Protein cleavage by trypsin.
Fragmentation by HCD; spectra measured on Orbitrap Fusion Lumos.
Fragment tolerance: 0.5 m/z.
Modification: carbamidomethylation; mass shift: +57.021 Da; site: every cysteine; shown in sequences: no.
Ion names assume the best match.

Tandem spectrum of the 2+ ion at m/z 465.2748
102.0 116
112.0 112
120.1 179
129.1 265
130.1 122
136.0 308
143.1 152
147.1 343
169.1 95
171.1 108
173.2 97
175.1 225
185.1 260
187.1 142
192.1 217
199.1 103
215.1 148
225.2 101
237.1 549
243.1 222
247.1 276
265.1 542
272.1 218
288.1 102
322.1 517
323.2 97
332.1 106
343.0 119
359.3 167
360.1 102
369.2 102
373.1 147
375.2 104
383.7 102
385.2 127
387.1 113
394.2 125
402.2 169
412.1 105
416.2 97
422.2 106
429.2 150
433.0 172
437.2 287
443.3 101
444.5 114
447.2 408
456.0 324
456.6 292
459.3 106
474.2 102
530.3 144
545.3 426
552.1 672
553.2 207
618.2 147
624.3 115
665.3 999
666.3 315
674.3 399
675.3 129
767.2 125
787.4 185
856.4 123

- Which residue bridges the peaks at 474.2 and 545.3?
  With a residue mass of 71.0, alanine (A) matches the gap of 71.1.

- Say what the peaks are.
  {"175.1": "y1 +R", "288.1": "y2 +L", "387.1": "y3 +V", "474.2": "y4 +S", "545.3": "y5 +A", "674.3": "y6 +E", "787.4": "y7 +L", "394.2": "y7++", "143.1": "b2 +AA", "385.2": "b4 +LE", "369.2": "y3-H2O", "624.3": "b7-H2O", "675.3": "y6 M+1"}

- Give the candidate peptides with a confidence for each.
  1) AALEASVLR (prob. 0.99)